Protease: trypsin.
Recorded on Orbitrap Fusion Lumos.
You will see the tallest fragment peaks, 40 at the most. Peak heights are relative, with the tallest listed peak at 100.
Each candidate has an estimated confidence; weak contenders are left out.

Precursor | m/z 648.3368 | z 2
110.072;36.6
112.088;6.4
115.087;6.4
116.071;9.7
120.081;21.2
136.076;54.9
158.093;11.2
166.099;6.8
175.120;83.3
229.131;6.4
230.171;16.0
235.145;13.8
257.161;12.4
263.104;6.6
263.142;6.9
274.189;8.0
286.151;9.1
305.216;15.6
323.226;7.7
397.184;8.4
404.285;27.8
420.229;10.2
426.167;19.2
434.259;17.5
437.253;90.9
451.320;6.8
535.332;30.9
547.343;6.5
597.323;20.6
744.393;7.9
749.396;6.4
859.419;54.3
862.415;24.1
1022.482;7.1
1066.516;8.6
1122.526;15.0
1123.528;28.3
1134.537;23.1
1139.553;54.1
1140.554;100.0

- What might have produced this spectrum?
  [TMTpro]-EYFDYVR
Confidence: 99%

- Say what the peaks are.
  imm(R-NH3) 112.088 | imm(F) 120.081 | imm(Y) 136.076 | y1-NH3 158.093 | y1 175.120 | int(YV-CO) 235.145 | y2-NH3 257.161 | int(FD) 263.104 | int(YV) 263.142 | y2 274.189 | intact tag 305.216 | y3-NH3 420.229 | int(YFD) 426.167 | b1 434.259 | y3 437.253 | b2 597.323 | b3 744.393 | b4 859.419 | y6 862.415 | b5 1022.482

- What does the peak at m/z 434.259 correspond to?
  mz=434.259; ion=b1; description=the first residue (E), charge 1+

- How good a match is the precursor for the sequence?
  Theoretical m/z = 648.3332, thus error = +5.6 ppm.

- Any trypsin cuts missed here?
  Zero.